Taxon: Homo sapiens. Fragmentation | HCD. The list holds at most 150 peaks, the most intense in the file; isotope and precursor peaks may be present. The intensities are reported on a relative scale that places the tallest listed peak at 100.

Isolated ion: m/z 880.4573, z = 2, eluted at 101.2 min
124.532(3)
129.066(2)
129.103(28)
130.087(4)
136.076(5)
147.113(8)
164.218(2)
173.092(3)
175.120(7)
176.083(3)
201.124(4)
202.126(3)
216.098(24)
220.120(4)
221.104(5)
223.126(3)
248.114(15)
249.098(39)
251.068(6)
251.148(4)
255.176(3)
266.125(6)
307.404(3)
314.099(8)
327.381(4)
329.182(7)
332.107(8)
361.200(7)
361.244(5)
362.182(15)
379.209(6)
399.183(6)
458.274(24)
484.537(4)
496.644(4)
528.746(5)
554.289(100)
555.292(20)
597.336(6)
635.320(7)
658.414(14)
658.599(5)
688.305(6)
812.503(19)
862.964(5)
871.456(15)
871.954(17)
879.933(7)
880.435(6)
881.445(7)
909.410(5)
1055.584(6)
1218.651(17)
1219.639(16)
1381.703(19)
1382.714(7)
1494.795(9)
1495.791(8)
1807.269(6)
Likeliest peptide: QHLYYQDQLLPVSR
Probability correct: 90%
Modifications: none
Monoisotopic mass: 1758.9053 Da
Precursor error: -3.0 ppm
Share of listed intensity explained: 40%
Bonds covered: 7 of 13
Order not shown by the fragments: Q1-H2, Q6-D7, Q8-L10, P11-S13
Marked peaks: 249.098 b2-NH3; 458.274 y4; 1381.703 y11; 812.503 y7; 871.954 precursor-H2O++ 13C; 1218.651 y10; 871.456 precursor-H2O++; 362.182 b3-NH3; 248.114 b2-H2O; 1494.795 y12; 1495.791 y12 13C; 175.120 y1; 1382.714 y11 13C; 361.200 b3-H2O; 1055.584 y9; 379.209 b3; 688.305 b5-NH3; 266.125 b2; 136.076 imm(Y)